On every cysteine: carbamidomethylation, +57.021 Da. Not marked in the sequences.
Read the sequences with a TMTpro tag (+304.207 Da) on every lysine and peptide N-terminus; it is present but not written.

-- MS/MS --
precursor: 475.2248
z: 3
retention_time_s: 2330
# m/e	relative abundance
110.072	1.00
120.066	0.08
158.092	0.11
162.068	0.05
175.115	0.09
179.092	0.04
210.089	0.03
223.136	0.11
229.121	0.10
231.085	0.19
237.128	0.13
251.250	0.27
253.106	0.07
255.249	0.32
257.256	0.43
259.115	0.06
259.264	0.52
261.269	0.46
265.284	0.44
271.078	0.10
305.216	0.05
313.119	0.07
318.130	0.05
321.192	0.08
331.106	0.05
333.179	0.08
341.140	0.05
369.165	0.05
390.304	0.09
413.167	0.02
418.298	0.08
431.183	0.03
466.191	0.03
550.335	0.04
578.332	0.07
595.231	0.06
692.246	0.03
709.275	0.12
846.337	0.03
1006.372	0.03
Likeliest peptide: LCHNEMCR
Confidence in the match: confident, 99%
Alternative assignments: none
Chemical formula: C50[13C]7H95N17[15N]2O17S3
Calculated mass: 1422.6491 Da
Precursor mass error: +2.4 ppm
Cleavages seen: 5 of 7
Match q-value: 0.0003
Order taken from the database: M6-R8
Fragment ions:
Imm-H	110.072
y1-NH3	158.092
cleaved tag	305.216
a1	390.304
b1	418.298
y3	466.191
a2	550.335
b2	578.332
y4	595.231
y5-NH3	692.246
y5	709.275
y6	846.337
y7	1006.372

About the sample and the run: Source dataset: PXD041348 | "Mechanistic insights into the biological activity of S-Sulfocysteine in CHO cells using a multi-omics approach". Derived from Cricetulus griseus. The digestion used trypsin. Note that the instrument was timsTOF Pro.